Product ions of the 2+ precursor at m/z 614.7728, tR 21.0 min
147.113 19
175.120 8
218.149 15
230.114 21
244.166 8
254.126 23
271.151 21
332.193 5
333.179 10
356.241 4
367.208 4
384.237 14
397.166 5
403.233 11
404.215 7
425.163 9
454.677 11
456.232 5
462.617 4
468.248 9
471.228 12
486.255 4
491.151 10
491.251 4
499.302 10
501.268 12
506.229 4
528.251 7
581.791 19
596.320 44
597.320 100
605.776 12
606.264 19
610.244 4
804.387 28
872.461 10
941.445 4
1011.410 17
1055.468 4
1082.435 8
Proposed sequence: [+42.0106]-MNHGQQSGEAK
Est. probability: 99%
Not ruled out: none
PTMs: acetylation on the N-terminus | Molecular formula: C48H77N17O19S | Monoisotopic mass: 1227.5302 Da | Precursor mass error: +0.7 ppm | Share of listed intensity explained: 31% | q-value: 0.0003 | Residues the ladder does not order: G4-Q5, G8-E9
Peak annotations:
147.113 → y1+
218.149 → y2+
397.166 → a3+
404.215 → y4+
425.163 → b3+
471.228 → y9++
491.251 → y5+
528.251 → y10++
605.776 → parent-H2O++
606.264 → parent-NH3++
610.244 → b5+
804.387 → y8+
941.445 → y9+
1011.410 → b9+
1082.435 → b10+

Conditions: Organism(s): Arabidopsis thaliana. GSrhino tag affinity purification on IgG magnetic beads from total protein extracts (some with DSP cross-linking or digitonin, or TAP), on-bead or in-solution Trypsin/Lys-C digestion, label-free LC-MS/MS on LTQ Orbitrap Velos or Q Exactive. Proteolysis: trypsin.